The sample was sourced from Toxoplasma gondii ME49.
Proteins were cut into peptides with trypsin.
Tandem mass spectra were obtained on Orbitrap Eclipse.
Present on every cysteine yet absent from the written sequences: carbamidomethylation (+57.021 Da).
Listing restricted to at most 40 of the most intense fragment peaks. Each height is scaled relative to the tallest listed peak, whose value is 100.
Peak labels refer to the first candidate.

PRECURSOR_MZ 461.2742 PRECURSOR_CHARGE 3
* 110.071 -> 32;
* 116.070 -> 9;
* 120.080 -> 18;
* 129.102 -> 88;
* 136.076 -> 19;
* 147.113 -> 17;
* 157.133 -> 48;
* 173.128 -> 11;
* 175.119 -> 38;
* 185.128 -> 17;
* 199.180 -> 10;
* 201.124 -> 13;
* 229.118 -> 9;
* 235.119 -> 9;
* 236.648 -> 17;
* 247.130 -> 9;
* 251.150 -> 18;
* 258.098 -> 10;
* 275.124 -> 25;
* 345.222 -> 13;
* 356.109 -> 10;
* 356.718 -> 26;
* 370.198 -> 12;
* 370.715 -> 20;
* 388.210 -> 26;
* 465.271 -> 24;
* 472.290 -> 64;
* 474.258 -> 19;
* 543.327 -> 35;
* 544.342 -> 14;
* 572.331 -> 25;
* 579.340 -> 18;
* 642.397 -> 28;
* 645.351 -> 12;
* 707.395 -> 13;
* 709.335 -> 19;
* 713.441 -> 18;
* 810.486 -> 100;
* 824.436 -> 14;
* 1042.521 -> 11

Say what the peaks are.
175.119 -> y1 +R; 472.290 -> y4 +PSL; 236.648 -> y4++; 543.327 -> y5 +A; 642.397 -> y6 +V; 810.486 -> y8 +PA; 185.128 -> b2 +AL; 572.331 -> b5 +LHH; 370.715 -> b7++ +PA; 465.271 -> y9-H2O++; 157.133 -> a2; 173.128 -> internal-SL-CO; 201.124 -> internal-SL; 235.119 -> internal-HP; 247.130 -> internal-HH-CO; 251.150 -> internal-LH; 275.124 -> internal-HH; 388.210 -> internal-LHH; 110.071 -> Imm-H

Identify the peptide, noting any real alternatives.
{"ALLHHPAVAPSLR": "very strong"}

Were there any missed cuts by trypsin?
No, none.

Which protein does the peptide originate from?
Methyltransferase MTA70, putative (TGME49_217350, A0A125YLJ5), residues 176 to 188.

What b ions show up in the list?
b2, b5 and b7.